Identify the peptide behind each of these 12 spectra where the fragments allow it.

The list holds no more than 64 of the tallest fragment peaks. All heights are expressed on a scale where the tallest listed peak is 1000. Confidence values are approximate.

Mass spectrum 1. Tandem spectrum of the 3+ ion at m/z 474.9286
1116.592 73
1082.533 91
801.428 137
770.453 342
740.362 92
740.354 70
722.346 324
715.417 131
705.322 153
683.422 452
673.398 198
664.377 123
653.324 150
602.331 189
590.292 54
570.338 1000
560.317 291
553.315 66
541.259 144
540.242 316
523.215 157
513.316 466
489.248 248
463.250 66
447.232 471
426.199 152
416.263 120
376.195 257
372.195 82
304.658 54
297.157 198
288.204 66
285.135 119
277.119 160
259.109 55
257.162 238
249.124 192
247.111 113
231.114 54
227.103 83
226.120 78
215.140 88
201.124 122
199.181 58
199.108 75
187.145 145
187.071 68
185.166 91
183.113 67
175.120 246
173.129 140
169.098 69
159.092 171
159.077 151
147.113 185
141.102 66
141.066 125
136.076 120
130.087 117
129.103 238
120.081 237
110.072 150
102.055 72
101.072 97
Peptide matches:
  PAQENISLGPQIR [very strong]
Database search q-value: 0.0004
Protein: 40S ribosomal protein S14 (SMACR_02109, A0A8S8ZK84)
Protein's organism: Sordaria macrospora
Neutral mass: 1421.764 Da
Identified fragments:
175.120 → y1 +R
288.204 → y2 +I
416.263 → y3 +Q
513.316 → y4 +P
257.162 → y4++
570.338 → y5 +G
683.422 → y6 +L
770.453 → y7 +S
169.098 → b2 +PA
297.157 → b3 +Q
426.199 → b4 +E
540.242 → b5 +N
653.324 → b6 +I
740.354 → b7 +S
553.315 → y5-NH3
523.215 → b5-NH3
722.346 → b7-H2O
141.102 → a2
173.129 → IS-CO internal
183.113 → IS-H2O internal
201.124 → IS internal
226.120 → PQ internal
101.072 → immonium Q
102.055 → immonium E

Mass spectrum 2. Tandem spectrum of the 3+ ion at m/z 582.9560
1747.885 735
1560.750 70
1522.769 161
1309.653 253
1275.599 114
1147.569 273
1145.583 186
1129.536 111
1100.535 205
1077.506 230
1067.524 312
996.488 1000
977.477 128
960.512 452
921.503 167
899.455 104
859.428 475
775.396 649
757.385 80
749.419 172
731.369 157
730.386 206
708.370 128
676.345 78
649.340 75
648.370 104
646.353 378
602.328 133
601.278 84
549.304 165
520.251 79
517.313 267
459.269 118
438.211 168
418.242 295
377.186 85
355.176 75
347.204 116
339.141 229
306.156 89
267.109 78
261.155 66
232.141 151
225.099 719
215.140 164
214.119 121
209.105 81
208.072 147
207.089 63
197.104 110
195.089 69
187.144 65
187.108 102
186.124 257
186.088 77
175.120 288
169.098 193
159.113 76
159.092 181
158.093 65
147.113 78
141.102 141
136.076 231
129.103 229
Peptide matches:
  SHNVYWK(cam)EEVAATR [strong]
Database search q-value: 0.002
Protein: Biotin carboxylase (SMACR_09567, A0A8S8ZG96)
Protein's organism: Sordaria macrospora
Neutral mass: 1745.846 Da
Identified fragments:
175.120 → y1 +R
347.204 → y3 +AT
418.242 → y4 +A
517.313 → y5 +V
646.353 → y6 +E
775.396 → y7 +E
960.512 → y8 +K(cam)
1309.653 → y10 +YW
1522.769 → y12 +NV
225.099 → b2 +SH
339.141 → b3 +N
438.211 → b4 +V
601.278 → b5 +Y
158.093 → y1-NH3
757.385 → y7-H2O
207.089 → b2-H2O
197.104 → a2
377.186 → NVY internal
136.076 → immonium Y
159.092 → immonium W

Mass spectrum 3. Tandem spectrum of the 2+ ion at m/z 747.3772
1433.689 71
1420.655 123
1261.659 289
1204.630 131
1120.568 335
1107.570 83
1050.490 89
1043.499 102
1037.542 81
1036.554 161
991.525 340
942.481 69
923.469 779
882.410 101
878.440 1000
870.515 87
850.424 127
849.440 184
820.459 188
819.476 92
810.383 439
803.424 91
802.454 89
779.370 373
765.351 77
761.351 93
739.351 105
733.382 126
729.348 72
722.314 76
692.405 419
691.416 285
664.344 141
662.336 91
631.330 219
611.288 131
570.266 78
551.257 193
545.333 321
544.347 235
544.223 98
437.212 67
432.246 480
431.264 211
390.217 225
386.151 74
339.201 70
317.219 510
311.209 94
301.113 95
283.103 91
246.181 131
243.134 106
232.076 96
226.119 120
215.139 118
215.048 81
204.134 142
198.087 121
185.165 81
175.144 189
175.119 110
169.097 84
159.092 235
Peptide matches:
  AC(cam)GPAILAQGEFMK isolated at M+1 [very strong]
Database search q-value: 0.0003
Protein: Importin N-terminal domain-containing protein (SMACR_03371, A0A8S8ZXC8)
Protein's organism: Sordaria macrospora
Neutral mass: 1492.740 Da (M+1 peak)
Identified fragments:
611.288 → y5
739.351 → y6 +Q
810.383 → y7 +A
923.469 → y8 +L
1036.554 → y9 +I
1107.570 → y10 +A
1204.630 → y11 +P
1261.659 → y12 +G
631.330 → y12++
232.076 → b2 +AC(cam)
386.151 → b4 +GP
570.266 → b6 +AI
722.314 → y6-NH3
1050.490 → b11-H2O
226.119 → GPA internal
339.201 → GPAI internal

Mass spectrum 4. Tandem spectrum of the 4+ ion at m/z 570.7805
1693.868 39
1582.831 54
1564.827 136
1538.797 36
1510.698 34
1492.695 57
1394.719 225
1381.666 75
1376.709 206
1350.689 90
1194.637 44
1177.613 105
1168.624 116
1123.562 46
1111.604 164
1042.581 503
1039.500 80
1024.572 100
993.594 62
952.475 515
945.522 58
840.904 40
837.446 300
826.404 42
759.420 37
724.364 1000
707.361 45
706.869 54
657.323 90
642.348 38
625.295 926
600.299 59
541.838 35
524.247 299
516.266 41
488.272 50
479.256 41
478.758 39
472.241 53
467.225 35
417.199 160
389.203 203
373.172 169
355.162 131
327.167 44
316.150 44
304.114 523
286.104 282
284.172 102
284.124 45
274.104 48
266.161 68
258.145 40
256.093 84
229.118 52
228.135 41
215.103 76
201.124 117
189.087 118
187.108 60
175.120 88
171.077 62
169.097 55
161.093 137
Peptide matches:
  VDSAVQGLEATS(ph)PPKEGHIHK [strong]
Protein: Uncharacterized protein (SMACR_00711, A0A8S8ZSX0)
Protein's organism: Sordaria macrospora
Neutral mass: 2279.093 Da
Identified fragments:
284.172 → y2 +HK
945.522 → y8
1042.581 → y9 +P
1381.666 → y12 +ATS(ph)
1510.698 → y13 +E
840.904 → y15++ +GL
215.103 → b2 +VD
373.172 → b4 +SA
472.241 → b5 +V
600.299 → b6 +Q
657.323 → b7 +G
266.161 → y2-H2O
1024.572 → y9-H2O
1111.604 → y10-H3PO4
642.348 → y12-H3PO4++
1492.695 → y13-H2O
706.869 → y13-H3PO4++
1582.831 → y15-H3PO4
284.124 → b3-H2O
355.162 → b4-H2O
952.475 → b10-H2O
187.108 → a2
256.093 → DSA-H2O internal
258.145 → SAV internal
274.104 → DSA internal

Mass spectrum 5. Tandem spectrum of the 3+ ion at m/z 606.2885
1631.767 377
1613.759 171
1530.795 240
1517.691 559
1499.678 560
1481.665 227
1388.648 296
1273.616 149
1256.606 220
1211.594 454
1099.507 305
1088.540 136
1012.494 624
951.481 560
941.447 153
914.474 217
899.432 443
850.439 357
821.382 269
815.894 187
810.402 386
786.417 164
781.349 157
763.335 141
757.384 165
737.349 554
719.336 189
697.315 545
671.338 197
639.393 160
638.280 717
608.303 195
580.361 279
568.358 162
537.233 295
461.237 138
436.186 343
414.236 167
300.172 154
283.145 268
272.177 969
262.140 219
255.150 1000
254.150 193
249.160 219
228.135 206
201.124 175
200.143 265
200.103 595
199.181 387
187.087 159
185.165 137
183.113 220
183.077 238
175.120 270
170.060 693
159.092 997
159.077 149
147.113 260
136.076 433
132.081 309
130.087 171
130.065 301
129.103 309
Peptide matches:
  WLEDQGHTLVTTC(pam)DK [moderate]
Neutral mass: 1815.844 Da
Identified fragments:
147.113 → y1 +K
262.140 → y2 +D
436.186 → y3 +C(pam)
537.233 → y4 +T
638.280 → y5 +T
737.349 → y6 +V
850.439 → y7 +L
951.481 → y8 +T
1088.540 → y9 +H
1273.616 → y11 +QG
1388.648 → y12 +D
1517.691 → y13 +E
815.894 → y14++ +L
300.172 → b2 +WL
129.103 → y1-H2O
130.087 → y1-NH3
719.336 → y6-H2O
1499.678 → y13-H2O
1613.759 → y14-NH3
272.177 → a2
159.092 → immonium W

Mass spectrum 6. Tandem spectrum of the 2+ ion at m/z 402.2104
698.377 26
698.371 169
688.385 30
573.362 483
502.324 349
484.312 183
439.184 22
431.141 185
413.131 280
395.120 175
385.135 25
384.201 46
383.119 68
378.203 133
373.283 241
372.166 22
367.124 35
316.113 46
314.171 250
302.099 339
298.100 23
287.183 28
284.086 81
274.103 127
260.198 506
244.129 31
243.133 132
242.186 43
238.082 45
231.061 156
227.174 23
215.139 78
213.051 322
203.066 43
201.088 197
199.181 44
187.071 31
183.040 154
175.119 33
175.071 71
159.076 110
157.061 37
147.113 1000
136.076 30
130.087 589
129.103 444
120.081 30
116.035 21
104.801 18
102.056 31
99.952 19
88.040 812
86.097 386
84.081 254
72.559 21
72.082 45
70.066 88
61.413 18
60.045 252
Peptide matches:
  (fo)-SDAELLK [moderate]
  S(fo)DAELLK [very weak]
These differ only in where the modification sits.
Protein: Biotin carboxylase (SMACR_09567, A0A8S8ZG96)
Protein's organism: Sordaria macrospora
Neutral mass: 802.406 Da
Identified fragments (top candidate):
147.113 → y1 +K
260.198 → y2 +L
373.283 → y3 +L
502.324 → y4 +E
573.362 → y5 +A
287.183 → y5++
688.385 → y6 +D
116.035 → b1 +(fo)-S
231.061 → b2 +D
302.099 → b3 +A
431.141 → b4 +E
129.103 → y1-H2O
130.087 → y1-NH3
242.186 → y2-H2O
484.312 → y4-H2O
213.051 → b2-H2O
284.086 → b3-H2O
413.131 → b4-H2O
88.040 → a1
203.066 → a2
274.103 → a3
159.076 → DA-CO internal
187.071 → DA internal
199.181 → LL-CO internal
201.088 → AE internal
215.139 → EL-CO internal
227.174 → LL internal
243.133 → EL internal
314.171 → AEL internal
316.113 → DAE internal
60.045 → immonium S
84.081 → immonium K-NH3
86.097 → immonium L/I
102.056 → immonium E

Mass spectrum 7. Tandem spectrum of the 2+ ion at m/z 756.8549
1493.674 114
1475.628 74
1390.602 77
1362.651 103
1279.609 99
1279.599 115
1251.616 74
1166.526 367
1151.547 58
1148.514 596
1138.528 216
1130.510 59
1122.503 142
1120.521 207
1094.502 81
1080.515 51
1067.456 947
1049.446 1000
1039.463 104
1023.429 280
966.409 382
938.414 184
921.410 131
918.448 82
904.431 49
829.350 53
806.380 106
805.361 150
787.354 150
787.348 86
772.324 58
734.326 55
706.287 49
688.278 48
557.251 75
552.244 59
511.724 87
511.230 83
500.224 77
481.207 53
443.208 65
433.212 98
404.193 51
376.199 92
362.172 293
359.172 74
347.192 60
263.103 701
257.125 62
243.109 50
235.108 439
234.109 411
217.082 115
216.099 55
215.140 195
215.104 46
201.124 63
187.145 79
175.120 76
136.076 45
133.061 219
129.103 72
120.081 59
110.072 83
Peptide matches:
  DFVASHDGHTVITN [very strong]
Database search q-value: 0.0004
Protein: Biotin carboxylase (SMACR_09567, A0A8S8ZG96)
Protein's organism: Sordaria macrospora
Neutral mass: 1511.695 Da
Specificity: one end was not made by the enzyme
Identified fragments:
133.061 → y1 +N
234.109 → y2 +T
347.192 → y3 +I
1080.515 → y10
1151.547 → y11 +A
263.103 → b2 +DF
362.172 → b3 +V
433.212 → b4 +A
772.324 → b7 +SHD
829.350 → b8 +G
966.409 → b9 +H
1067.456 → b10 +T
1166.526 → b11 +V
1279.609 → b12 +I
216.099 → y2-H2O
217.082 → y2-NH3
1049.446 → b10-H2O
1148.514 → b11-H2O
1362.651 → b13-H2O
235.108 → a2
938.414 → a9
1039.463 → a10
1138.528 → a11
1251.616 → a12
187.145 → IT-CO internal
201.124 → TV internal
215.140 → IT internal
110.072 → immonium H
120.081 → immonium F

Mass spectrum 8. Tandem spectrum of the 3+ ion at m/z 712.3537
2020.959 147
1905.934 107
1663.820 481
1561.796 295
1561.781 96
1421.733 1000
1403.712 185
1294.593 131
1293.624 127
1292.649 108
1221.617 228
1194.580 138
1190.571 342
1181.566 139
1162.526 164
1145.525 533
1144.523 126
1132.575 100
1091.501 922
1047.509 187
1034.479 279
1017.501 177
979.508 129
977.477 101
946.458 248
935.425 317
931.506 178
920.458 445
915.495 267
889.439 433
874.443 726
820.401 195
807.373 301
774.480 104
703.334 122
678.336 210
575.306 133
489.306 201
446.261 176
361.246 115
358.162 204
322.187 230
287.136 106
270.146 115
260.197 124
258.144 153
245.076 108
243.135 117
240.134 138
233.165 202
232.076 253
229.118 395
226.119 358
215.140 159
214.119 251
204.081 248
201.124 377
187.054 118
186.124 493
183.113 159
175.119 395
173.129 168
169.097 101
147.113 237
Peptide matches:
  IDELSNDSKDNEATITQLK isolated at M+1 [weak]
  IDELSN(deam)DSKDNEATITQLK [very weak]
Deamidation and a 13C precursor both add about 1 Da.
Protein: Uncharacterized protein (SMACR_03465, A0A8S8ZXP4)
Protein's organism: Sordaria macrospora
Neutral mass: 2134.039 Da (M+1 peak)
Identified fragments (top candidate):
147.113 → y1 +K
260.197 → y2 +L
489.306 → y4 +TQ
774.480 → y7 +ATI
1132.575 → y10 +DNE
1663.820 → y15
1905.934 → y17 +EL
2020.959 → y18 +D
229.118 → b2 +ID
358.162 → b3 +E
201.124 → a2

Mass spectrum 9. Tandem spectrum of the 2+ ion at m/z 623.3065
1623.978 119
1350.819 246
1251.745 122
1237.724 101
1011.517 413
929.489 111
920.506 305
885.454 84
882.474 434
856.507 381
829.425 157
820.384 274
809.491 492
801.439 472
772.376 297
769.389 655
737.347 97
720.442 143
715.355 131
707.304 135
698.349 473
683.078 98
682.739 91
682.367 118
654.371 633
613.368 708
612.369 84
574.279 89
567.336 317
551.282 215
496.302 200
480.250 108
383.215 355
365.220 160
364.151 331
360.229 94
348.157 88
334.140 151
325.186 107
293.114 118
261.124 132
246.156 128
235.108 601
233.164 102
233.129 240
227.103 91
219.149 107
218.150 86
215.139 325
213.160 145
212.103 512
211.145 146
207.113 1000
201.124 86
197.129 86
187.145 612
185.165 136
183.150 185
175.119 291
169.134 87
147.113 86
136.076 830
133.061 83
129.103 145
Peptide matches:
  AYELAFADFAK [very strong]
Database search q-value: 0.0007
Protein: Peptide hydrolase (SMACR_01126, A0A8S8ZU21)
Protein's organism: Sordaria macrospora
Neutral mass: 1244.598 Da
Specificity: one end was not made by the enzyme
Identified fragments:
147.113 → y1 +K
218.150 → y2 +A
365.220 → y3 +F
480.250 → y4 +D
551.282 → y5 +A
698.349 → y6 +F
769.389 → y7 +A
882.474 → y8 +L
1011.517 → y9 +E
235.108 → b2 +AY
364.151 → b3 +E
129.103 → y1-H2O
201.124 → y2-NH3
207.113 → a2
334.140 → FAD internal
136.076 → immonium Y

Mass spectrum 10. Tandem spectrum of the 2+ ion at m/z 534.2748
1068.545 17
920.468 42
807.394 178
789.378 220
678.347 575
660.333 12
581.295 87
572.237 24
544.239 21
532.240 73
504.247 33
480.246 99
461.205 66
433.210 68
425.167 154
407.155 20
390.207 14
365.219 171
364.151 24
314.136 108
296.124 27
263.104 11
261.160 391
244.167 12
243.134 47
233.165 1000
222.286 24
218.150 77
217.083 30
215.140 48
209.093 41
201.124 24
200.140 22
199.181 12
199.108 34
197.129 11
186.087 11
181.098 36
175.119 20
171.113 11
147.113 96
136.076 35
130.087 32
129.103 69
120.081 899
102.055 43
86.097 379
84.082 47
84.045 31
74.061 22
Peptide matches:
  FLEPTDFAK [very strong]
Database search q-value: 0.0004
Protein: Pyruvate carboxylase (SMACR_05967, A0A8S8ZUM7)
Protein's organism: Sordaria macrospora
Neutral mass: 1066.535 Da
Specificity: one end was not made by the enzyme
Identified fragments:
147.113 → y1 +K
218.150 → y2 +A
365.219 → y3 +F
480.246 → y4 +D
581.295 → y5 +T
678.347 → y6 +P
807.394 → y7 +E
920.468 → y8 +L
261.160 → b2 +FL
390.207 → b3 +E
129.103 → y1-H2O
130.087 → y1-NH3
200.140 → y2-H2O
201.124 → y2-NH3
660.333 → y6-H2O
789.378 → y7-H2O
233.165 → a2
171.113 → PT-CO internal
181.098 → PT-H2O internal
199.108 → PT internal
215.140 → LE-CO internal
217.083 → TD internal
243.134 → LE internal
263.104 → DF internal
296.124 → PTD-H2O internal
314.136 → PTD internal
364.151 → TDF internal
461.205 → PTDF internal
532.240 → PTDFA internal
74.061 → immonium T
84.045 → immonium E-H2O
84.082 → immonium K-NH3
86.097 → immonium L/I
102.055 → immonium E
120.081 → immonium F

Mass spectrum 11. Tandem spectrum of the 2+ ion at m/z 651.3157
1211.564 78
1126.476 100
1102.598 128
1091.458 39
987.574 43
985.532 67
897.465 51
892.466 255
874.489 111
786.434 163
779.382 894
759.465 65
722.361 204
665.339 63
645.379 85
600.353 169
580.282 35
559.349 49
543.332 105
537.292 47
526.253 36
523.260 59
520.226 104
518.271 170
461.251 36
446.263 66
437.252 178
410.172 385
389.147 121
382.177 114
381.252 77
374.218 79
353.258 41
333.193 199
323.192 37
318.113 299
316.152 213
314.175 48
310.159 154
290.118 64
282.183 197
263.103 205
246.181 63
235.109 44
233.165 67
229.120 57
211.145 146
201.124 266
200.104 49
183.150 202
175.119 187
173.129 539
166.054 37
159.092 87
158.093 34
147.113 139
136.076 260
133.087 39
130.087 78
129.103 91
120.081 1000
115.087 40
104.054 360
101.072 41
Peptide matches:
  (fo)-AYFLGGFGSAQR [strong]
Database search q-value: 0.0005
Protein: Serine/threonine-protein phosphatase 2A activator (SMACR_03446, A0A8S8ZVF7)
Protein's organism: Sordaria macrospora
Neutral mass: 1300.617 Da
Identified fragments:
175.119 → y1 +R
374.218 → y3 +AQ
461.251 → y4 +S
518.271 → y5 +G
665.339 → y6 +F
722.361 → y7 +G
779.382 → y8 +G
892.466 → y9 +L
263.103 → b2 +(fo)-AY
410.172 → b3 +F
523.260 → b4 +L
580.282 → b5 +G
158.093 → y1-NH3
235.109 → a2
382.177 → a3
200.104 → AQ internal
101.072 → immonium Q
120.081 → immonium F
136.076 → immonium Y

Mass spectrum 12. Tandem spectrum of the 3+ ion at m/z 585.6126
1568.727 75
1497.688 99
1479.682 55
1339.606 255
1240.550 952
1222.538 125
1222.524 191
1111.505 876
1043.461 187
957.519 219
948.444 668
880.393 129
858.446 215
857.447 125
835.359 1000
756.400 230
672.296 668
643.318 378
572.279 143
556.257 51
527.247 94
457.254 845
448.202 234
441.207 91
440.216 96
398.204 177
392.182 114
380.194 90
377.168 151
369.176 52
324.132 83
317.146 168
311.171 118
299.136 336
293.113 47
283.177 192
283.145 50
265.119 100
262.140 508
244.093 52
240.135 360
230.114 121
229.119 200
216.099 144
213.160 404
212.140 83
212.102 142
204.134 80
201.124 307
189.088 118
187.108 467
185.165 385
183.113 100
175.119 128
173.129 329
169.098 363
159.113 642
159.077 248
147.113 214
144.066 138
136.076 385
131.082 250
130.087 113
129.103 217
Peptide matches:
  VSAGTVEYLYSHADDK [very strong]
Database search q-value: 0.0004
Protein: Biotin carboxylase (SMACR_09567, A0A8S8ZG96)
Protein's organism: Sordaria macrospora
Neutral mass: 1753.816 Da
Specificity: one end was not made by the enzyme
Identified fragments:
147.113 → y1 +K
262.140 → y2 +D
377.168 → y3 +D
189.088 → y3++
448.202 → y4 +A
672.296 → y6 +SH
835.359 → y7 +Y
948.444 → y8 +L
1111.505 → y9 +Y
556.257 → y9++
1240.550 → y10 +E
1339.606 → y11 +V
1497.688 → y13 +GT
1568.727 → y14 +A
187.108 → b2 +VS
129.103 → y1-H2O
130.087 → y1-NH3
1222.538 → y10-H2O
1479.682 → y13-H2O
169.098 → b2-H2O
240.135 → b3-H2O
398.204 → b5-H2O
159.113 → a2
131.082 → SA-CO internal
159.077 → SA internal
173.129 → TV-CO internal
183.113 → TV-H2O internal
201.124 → TV internal
212.102 → AGT-H2O internal
216.099 → SAG internal
229.119 → VE internal
230.114 → AGT internal
265.119 → EY-CO internal
293.113 → EY internal
317.146 → SAGT internal
324.132 → HAD internal
392.182 → VEY internal
440.216 → YLY internal
527.247 → YLYS internal
136.076 → immonium Y

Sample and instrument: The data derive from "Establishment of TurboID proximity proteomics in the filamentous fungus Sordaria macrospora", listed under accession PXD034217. Sample origin: Sordaria macrospora. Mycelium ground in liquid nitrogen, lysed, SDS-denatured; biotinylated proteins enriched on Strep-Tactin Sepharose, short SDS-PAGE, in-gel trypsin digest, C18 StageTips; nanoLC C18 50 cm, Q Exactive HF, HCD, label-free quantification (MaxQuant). The protease used was trypsin. The instrument in this experiment was Q Exactive HF. Fragments with a clear isotope pattern were recalculated as singly charged ions.